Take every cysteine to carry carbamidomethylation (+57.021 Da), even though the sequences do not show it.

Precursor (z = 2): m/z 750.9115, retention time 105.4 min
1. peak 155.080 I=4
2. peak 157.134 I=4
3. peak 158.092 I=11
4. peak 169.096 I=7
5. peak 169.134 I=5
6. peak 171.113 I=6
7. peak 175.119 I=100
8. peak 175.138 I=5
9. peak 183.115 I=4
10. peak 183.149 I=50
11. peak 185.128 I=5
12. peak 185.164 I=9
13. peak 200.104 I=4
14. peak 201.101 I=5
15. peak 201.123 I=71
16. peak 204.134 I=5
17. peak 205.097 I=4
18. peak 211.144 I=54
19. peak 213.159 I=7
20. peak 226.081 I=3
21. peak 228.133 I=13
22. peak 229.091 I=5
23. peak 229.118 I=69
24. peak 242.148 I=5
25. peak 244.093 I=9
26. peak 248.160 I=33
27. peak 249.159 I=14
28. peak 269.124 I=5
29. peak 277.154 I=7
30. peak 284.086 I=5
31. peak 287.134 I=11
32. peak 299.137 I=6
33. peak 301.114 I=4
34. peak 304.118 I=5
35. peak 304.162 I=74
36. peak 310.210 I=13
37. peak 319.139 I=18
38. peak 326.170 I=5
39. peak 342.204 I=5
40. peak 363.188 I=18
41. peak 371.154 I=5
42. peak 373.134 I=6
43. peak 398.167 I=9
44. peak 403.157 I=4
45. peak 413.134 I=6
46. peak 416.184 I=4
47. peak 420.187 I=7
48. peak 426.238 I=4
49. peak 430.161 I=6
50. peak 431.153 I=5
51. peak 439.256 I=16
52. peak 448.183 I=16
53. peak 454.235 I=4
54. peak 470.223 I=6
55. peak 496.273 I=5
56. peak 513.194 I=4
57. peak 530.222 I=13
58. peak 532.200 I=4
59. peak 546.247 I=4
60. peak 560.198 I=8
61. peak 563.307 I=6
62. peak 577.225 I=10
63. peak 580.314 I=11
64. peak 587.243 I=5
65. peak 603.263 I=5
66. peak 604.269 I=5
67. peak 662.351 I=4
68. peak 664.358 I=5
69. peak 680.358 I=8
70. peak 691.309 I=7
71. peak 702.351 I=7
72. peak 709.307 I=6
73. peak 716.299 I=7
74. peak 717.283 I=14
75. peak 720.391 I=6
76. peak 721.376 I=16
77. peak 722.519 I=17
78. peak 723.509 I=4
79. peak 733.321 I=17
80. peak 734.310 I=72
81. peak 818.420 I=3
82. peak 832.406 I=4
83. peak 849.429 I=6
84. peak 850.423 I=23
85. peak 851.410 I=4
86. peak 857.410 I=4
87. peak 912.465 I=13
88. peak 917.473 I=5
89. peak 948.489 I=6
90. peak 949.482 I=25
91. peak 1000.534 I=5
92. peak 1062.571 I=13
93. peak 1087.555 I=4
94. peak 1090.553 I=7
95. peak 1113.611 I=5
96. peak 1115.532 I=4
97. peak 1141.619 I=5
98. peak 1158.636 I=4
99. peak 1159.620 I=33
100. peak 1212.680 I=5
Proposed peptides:
1) DLLPLVEGTTVN[Deamidated]TK (99%)
PTMs: deamidation on N12
Elemental formula: C66H113N15O24
Calculated monoisotopic mass: 1499.8083 Da
Precursor error: +0.1 ppm
Intensity explained: 29%
Cleavages seen: 10 of 13
Protein: ATP-dependent protease ATPase subunit HslU (hslU, Q1LS58)
Location: 276-289
Species: Cupriavidus metallidurans
Measured neutral mass: 1499.808 Da
Residues the ladder does not order: D1-L2, T10-V11, T13-K14
Labelled peaks:
- 248.160: y2
- 363.188: y3
- 563.307: y5
- 664.358: y6
- 721.376: y7
- 850.423: y8
- 949.482: y9
- 1062.571: y10
- 1159.620: y11
- 580.314: y11^2
- 229.118: b2
- 342.204: b3
- 439.256: b4
- 832.406: y8-18
- 1141.619: y11-18
- 201.123: a2

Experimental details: Sample species: Cupriavidus metallidurans CH34. Experimental condition: medium: Tris-buffered mineral salt medium with sodium gluconate. Protease used: trypsin. Tandem mass spectra were obtained on Orbitrap Exploris 480 by means of HCD fragmentation.